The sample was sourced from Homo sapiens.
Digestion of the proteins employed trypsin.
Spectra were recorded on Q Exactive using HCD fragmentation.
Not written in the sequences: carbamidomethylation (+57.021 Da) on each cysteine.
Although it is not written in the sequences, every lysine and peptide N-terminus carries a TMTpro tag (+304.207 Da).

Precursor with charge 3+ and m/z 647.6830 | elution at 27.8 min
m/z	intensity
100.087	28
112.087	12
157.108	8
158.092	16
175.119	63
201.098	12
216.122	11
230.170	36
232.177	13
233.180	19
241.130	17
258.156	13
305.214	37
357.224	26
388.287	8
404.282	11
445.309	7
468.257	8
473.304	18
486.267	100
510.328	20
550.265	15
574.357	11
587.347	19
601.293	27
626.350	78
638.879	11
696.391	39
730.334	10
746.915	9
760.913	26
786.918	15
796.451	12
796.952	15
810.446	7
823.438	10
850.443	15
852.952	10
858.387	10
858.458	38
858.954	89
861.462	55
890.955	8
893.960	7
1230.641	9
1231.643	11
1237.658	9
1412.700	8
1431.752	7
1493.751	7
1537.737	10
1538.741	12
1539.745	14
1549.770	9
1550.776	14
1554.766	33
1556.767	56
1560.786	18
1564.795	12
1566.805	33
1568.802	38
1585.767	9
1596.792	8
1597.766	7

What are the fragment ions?
486.267,y4-CH4SO
626.350,parent-CH4SO+++
175.119,y1
696.391,b7++
305.214,tag ion
601.293,y5-CH4SO
760.913,b8++
357.224,y3-CH4SO
510.328,b4++
587.347,b3
473.304,b2
158.092,y1-NH3
550.265,y4
258.156,y2-CH4SO
112.087,Imm-R-NH3
638.879,b6++
574.357,b5++
730.334,y6-CH4SO
157.108,y1-H2O
445.309,a2
810.446,b9++

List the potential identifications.
PANKQEDEVM[Oxidation]R - confident, 99%

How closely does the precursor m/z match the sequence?
With a calculated m/z of 647.6834, the error comes to -0.6 ppm.

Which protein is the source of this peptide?
Actin-related protein 2/3 complex subunit 3 (ARPC3, O15145), residues 120 to 130.